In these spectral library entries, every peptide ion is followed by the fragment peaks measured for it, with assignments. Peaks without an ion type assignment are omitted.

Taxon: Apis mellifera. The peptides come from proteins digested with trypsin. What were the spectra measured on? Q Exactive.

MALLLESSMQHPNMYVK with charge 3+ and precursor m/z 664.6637
m/z = 110.071, h = 17, ann = H immonium
m/z = 129.102, h = 39, ann = y(1)-H2O
m/z = 130.086, h = 27, ann = y(1)-NH3
m/z = 136.075, h = 40, ann = Y immonium
m/z = 147.112, h = 39, ann = y(1)
m/z = 175.090, h = 51, ann = a(2)
m/z = 203.084, h = 77, ann = b(2)
m/z = 246.180, h = 12, ann = y(2)
m/z = 298.212, h = 10, ann = int. ALL
m/z = 316.168, h = 52, ann = b(3)
m/z = 343.144, h = 6, ann = int. PNM
m/z = 494.217, h = 7, ann = int. MQHP
m/z = 605.271, h = 7, ann = int. PNMYV
m/z = 654.328, h = 7, ann = y(5)
m/z = 661.306, h = 13, ann = y(11)++
m/z = 725.822, h = 5, ann = y(12)++
m/z = 751.377, h = 100, ann = y(6)
m/z = 888.434, h = 20, ann = y(7)
m/z = 1147.536, h = 6, ann = y(9)
m/z = 1234.566, h = 7, ann = y(10)
Certainty: confident, 99%

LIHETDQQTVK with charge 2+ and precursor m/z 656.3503
m/z = 110.072, h = 100, ann = H immonium
m/z = 129.103, h = 82, ann = y(1)-H2O
m/z = 130.086, h = 25, ann = y(1)-NH3
m/z = 147.113, h = 37, ann = y(1)
m/z = 199.180, h = 21, ann = a(2)
m/z = 364.236, h = 25, ann = b(3)
m/z = 483.186, h = 17, ann = int. HETD
m/z = 534.257, h = 16, ann = y(9)-H2O++
m/z = 543.265, h = 54, ann = y(9)++
m/z = 718.368, h = 9, ann = y(6)
m/z = 819.427, h = 50, ann = y(7)
m/z = 930.455, h = 21, ann = y(8)-H2O
m/z = 948.459, h = 62, ann = y(8)
m/z = 1085.515, h = 33, ann = y(9)
Certainty: confident, 99%

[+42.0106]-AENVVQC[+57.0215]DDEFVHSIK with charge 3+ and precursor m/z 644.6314
m/z = 110.072, h = 91, ann = H immonium
m/z = 114.055, h = 47, ann = b(1)
m/z = 120.081, h = 53, ann = F immonium
m/z = 129.102, h = 83, ann = y(1)-H2O
m/z = 130.087, h = 45, ann = y(1)-NH3
m/z = 147.112, h = 72, ann = y(1)
m/z = 243.097, h = 47, ann = b(2)
m/z = 313.189, h = 25, ann = int. NVV
m/z = 327.202, h = 27, ann = int. VVQ
m/z = 347.229, h = 57, ann = y(3)
m/z = 357.139, h = 49, ann = b(3)
m/z = 456.209, h = 15, ann = b(4)
m/z = 466.277, h = 16, ann = y(4)-H2O
m/z = 484.286, h = 100, ann = y(4)
m/z = 583.356, h = 34, ann = y(5)
m/z = 730.420, h = 48, ann = y(6)
m/z = 859.463, h = 27, ann = y(7)
m/z = 974.501, h = 47, ann = y(8)
m/z = 1089.522, h = 22, ann = y(9)
m/z = 1249.545, h = 18, ann = y(10)
Certainty: confident, 99%

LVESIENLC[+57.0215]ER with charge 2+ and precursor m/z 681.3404
m/z = 175.119, h = 53, ann = y(1)
m/z = 185.165, h = 93, ann = a(2)
m/z = 213.159, h = 63, ann = b(2)
m/z = 464.197, h = 22, ann = y(3)
m/z = 577.285, h = 12, ann = y(4)
m/z = 691.321, h = 38, ann = y(5)
m/z = 820.360, h = 100, ann = y(6)
m/z = 933.441, h = 31, ann = y(7)
m/z = 1020.481, h = 67, ann = y(8)
m/z = 1131.503, h = 26, ann = y(9)-H2O
m/z = 1149.517, h = 91, ann = y(9)
Certainty: confident, 99%